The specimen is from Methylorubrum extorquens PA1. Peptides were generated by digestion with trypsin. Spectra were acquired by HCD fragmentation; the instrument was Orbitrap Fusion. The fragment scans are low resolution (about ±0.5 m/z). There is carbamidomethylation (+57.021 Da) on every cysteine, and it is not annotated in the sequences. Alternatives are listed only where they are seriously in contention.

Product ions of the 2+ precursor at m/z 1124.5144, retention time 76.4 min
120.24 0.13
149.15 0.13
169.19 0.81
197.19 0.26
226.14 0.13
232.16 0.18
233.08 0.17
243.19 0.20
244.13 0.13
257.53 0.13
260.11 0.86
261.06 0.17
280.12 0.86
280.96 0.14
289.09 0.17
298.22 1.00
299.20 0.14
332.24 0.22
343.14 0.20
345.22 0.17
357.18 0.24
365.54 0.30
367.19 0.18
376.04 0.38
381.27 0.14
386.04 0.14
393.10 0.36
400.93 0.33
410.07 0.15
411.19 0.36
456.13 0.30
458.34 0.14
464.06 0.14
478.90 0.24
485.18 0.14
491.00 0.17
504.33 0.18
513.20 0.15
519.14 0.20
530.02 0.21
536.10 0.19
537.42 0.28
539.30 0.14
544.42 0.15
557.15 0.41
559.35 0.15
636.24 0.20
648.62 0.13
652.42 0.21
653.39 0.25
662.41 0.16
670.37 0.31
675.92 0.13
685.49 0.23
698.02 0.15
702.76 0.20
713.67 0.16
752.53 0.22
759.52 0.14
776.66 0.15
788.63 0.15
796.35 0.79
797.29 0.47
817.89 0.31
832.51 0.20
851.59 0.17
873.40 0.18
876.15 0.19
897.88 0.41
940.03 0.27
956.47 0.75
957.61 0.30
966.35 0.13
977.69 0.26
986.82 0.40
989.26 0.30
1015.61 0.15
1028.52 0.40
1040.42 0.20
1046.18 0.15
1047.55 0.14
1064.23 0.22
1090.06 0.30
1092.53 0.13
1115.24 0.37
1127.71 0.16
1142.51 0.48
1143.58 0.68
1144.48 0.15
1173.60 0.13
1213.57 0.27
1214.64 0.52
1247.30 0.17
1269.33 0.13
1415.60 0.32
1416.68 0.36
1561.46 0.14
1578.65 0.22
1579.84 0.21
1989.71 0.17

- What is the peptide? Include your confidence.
  MQPVTIYTTAWCPYCSAAK 0.99

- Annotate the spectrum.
  y3 at 289.09, y4 at 376.04, y5 at 536.10, y7 at 796.35, y8 at 956.47, y9 at 1142.51, y10 at 1213.57, y12 at 1415.60, y13 at 1578.65, b2 at 260.11, b3 at 357.18, b4 at 456.13, b5 at 557.15, b6 at 670.37, y5-NH3 at 519.14, b2-NH3 at 243.19, b5-H2O at 539.30, b6-H2O at 652.42, b6-NH3 at 653.39, a2 at 232.16, precursor-H2O++ at 1115.24, y7 isotope at 797.29, y8 isotope at 957.61, y13 isotope at 1579.84

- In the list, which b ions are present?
  b2, b3, b4, b5 and b6.

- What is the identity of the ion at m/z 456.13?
  What appears at m/z 456.13 is b4, namely the first 4 residues (MQPV), charge 1+.